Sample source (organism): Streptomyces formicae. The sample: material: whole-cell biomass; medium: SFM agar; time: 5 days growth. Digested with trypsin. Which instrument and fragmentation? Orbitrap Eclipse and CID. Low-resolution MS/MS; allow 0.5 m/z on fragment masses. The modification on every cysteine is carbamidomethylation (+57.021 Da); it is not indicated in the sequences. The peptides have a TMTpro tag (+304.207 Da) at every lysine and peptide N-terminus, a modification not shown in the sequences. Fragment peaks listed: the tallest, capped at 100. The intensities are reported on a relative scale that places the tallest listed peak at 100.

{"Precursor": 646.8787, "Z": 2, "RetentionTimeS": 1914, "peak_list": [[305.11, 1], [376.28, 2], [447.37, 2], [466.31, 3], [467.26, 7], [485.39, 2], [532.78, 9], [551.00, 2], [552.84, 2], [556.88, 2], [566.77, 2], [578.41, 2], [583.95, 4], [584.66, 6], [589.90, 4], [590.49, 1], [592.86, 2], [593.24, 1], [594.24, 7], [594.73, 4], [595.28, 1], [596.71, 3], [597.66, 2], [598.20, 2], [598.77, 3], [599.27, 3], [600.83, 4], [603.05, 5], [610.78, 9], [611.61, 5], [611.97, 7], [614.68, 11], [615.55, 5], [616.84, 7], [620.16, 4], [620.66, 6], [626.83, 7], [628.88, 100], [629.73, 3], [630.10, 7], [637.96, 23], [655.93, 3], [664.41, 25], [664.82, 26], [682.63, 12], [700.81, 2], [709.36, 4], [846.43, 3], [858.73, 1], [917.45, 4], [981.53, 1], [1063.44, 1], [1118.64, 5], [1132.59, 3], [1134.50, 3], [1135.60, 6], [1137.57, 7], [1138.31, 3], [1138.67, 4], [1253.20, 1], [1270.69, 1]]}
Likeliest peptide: AAHGAGVLHR
ID confidence: good
Mods: only the fixed ones | Error: -0.4 ppm | Cleavages seen: 5 of 9 | Precursor neutral mass: 1291.743 Da
Ions assigned: 637.96 is prec-H2O++, 1118.64 is b9, 917.45 is y9, 709.36 is y7, 846.43 is y8, 447.37 is b2, 376.28 is b1, 981.53 is b8